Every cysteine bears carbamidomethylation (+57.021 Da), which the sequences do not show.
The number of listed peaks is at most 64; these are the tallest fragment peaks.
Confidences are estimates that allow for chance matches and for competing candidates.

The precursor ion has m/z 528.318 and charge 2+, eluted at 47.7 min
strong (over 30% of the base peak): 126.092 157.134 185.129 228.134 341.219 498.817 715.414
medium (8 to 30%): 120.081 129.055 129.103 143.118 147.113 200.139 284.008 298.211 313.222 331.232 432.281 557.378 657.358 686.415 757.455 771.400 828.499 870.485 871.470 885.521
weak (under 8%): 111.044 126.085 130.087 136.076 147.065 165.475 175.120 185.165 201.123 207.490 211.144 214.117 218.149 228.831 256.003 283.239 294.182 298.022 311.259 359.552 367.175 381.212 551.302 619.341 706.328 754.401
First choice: [Acetyl]-KGLPWTLAK (prob. 90%); or K[Acetyl]GLPWTLAK (prob. 10%)
Modified residues: acetylation on the N-terminus | Formula: C51H82N12O12 | Calculated mass: 1054.6175 Da
Matched peaks for the leading candidate: y1 +K = 147.113; y2 +A = 218.149; y3 +L = 331.232; y4 +T = 432.281; y6 +PW = 715.414; y7 +L = 828.499; y8 +G = 885.521; b2 +[Acetyl]-KG = 228.134; b3 +L = 341.219; y1-H2O = 129.103; y1-NH3 = 130.087; y2-NH3 = 201.123; a1 = 143.118; a2 = 200.139; a3 = 313.222; int. LA-CO = 157.134; int. LA = 185.129; int. LP = 211.144

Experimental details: Sample: Homo sapiens. Protease for the digest: trypsin. These are HCD spectra.